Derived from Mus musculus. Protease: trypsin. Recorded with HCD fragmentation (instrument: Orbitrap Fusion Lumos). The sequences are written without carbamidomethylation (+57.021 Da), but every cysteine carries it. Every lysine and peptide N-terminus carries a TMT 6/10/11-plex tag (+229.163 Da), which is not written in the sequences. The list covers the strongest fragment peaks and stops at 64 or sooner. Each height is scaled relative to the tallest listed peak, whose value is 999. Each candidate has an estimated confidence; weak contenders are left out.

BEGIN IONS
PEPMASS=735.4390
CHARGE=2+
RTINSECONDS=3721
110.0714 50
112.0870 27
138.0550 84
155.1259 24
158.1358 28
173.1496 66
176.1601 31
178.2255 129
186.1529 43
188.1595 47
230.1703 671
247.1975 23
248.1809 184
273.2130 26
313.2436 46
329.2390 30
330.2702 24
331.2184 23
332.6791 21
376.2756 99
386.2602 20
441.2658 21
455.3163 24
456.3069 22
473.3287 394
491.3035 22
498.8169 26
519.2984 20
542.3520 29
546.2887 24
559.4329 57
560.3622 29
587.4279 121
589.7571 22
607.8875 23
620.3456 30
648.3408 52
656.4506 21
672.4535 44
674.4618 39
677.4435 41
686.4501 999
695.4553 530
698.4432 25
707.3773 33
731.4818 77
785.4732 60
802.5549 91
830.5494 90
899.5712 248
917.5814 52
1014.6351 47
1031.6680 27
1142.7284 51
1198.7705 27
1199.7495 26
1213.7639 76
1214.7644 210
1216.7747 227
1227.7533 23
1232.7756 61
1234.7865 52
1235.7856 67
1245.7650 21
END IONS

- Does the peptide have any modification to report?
  Yes. To be listed: phosphorylation on S5.

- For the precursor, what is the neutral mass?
  From (m/z − 1.00728) × 2 we get 1468.863 Da.

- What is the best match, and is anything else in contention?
  KSGVS[+79.9663]PK
Certainty: confident

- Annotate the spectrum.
  686.4501 (precursor-H3PO4²⁺); 230.1703 (tag ion); 473.3287 (y2); 899.5712 (b5-H3PO4); 587.4279 (b1); 376.2756 (y1); 802.5549 (a4); 830.5494 (b4); 731.4818 (b3); 785.4732 (y6-H3PO4); 559.4329 (a1); 674.4618 (b2); 542.3520 (y3-H3PO4); 498.8169 (b6-H3PO4²⁺); 698.4432 (y5-H3PO4); 455.3163 (y2-H2O); 456.3069 (y2-NH3); 656.4506 (b2-H2O)

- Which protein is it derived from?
  Protein polybromo-1 (Pbrm1, Q8BSQ9), residues 644 to 650.

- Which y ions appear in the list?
  y1 and y2.

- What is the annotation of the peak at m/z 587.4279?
  At m/z 587.4279: b1, corresponding to the first residue (K), charge 1+.